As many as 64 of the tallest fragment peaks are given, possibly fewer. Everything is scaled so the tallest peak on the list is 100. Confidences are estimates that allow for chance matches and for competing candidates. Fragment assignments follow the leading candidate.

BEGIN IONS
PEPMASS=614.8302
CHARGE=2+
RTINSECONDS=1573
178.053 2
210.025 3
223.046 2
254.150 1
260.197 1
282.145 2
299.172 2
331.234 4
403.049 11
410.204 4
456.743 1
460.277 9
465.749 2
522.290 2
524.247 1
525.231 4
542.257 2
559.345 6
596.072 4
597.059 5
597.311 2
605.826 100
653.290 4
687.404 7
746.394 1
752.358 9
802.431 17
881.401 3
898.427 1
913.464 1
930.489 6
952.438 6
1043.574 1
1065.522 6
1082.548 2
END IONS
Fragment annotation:
260.20 → y2
331.23 → y3
460.28 → y4
559.35 → y5
687.40 → y6
802.43 → y7
930.49 → y8
465.75 → y8 2+
1043.57 → y9
522.29 → y9 2+
299.17 → b3
542.26 → b5
898.43 → b8
1082.55 → b10
913.46 → y8-NH3
456.74 → y8-H2O 2+
282.15 → b3-NH3
410.20 → b4-NH3
524.25 → b5-H2O
525.23 → b5-NH3
653.29 → b6-NH3
752.36 → b7-NH3
881.40 → b8-NH3
952.44 → b9-NH3
1065.52 → b10-NH3
605.83 → parent-H2O 2+
Candidates:
- QGLQDQVEALK [99%]
PTMs: none
Chemical formula: C52H89N15O19
Calculated mass: 1227.6459 Da
Bond coverage: 9 of 10
Organism: Staphylococcus aureus
Neutral mass: 1227.646 Da

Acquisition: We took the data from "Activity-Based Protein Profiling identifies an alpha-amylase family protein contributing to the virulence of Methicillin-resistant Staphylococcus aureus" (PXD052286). Sample origin: Staphylococcus aureus. Live cells labelled with biotinylated probes (2 µM) or DMSO, lysed in RIPA, streptavidin enrichment, on-bead trypsin digestion, C18 cleanup; nanoLC C18 60 min gradient, Orbitrap Exploris 480 DDA Top20; Proteome Discoverer 2.5. Conditions of this sample: strain: USA300 JE2; material: cells; medium: tryptic soy agar with 100 mM MgCl2; time: 24 h growth; extract: streptavidin enrichment of probe-labelled proteins. For digestion, trypsin was used. Fragmentation type: CID.